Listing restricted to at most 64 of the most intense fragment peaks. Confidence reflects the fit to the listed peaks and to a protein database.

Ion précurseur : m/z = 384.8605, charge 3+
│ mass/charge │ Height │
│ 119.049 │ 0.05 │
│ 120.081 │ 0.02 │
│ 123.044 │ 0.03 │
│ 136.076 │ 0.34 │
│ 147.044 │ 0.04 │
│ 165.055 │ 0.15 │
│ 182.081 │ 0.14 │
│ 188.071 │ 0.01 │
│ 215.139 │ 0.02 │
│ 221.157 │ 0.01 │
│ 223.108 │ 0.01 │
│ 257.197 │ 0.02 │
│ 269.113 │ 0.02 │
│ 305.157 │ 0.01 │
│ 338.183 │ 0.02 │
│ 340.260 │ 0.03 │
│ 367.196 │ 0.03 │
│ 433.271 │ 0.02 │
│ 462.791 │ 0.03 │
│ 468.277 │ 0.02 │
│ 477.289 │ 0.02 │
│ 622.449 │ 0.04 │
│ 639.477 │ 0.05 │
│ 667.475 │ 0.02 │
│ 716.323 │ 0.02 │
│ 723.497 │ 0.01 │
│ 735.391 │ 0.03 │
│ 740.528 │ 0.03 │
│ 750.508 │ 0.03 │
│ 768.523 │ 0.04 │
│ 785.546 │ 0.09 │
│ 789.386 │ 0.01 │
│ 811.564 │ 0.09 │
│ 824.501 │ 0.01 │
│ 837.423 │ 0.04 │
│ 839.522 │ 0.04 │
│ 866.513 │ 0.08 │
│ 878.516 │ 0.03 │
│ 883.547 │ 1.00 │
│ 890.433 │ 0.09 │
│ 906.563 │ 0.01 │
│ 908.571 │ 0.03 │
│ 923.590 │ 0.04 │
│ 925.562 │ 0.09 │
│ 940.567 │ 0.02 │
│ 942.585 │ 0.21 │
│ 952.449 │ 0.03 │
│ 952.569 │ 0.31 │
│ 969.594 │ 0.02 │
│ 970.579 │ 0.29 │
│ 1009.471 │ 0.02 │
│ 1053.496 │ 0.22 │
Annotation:
- Imm-Y, 136.076
- y1, 182.081
- y2, 338.183
- y6, 837.423
- y7, 952.449
- y8, 1053.496
Proposed sequence: VTDRDIDRY, 0.99
Molecular formula: C48H77N15O18 | Mass error: +2.2 ppm | Matched intensity: 19% | From protein: Separin (ESPL1, Q14674) | Residues: 2064-2072 | Organism: Homo sapiens | Measured neutral mass: 1151.560 Da | Order not fixed by the main ion series: R4-D7

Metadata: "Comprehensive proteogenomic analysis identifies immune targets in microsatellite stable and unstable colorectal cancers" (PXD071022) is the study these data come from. The sample analysed here came from Homo sapiens. Experimental condition: material: primary tumor tissue (colon); clinical group: colorectal adenocarcinoma; extract: HLA class I peptides (W6/32 immunoprecipitation). Take into account that no protease digestion was applied to these peptides. MS/MS acquired on Orbitrap Ascend.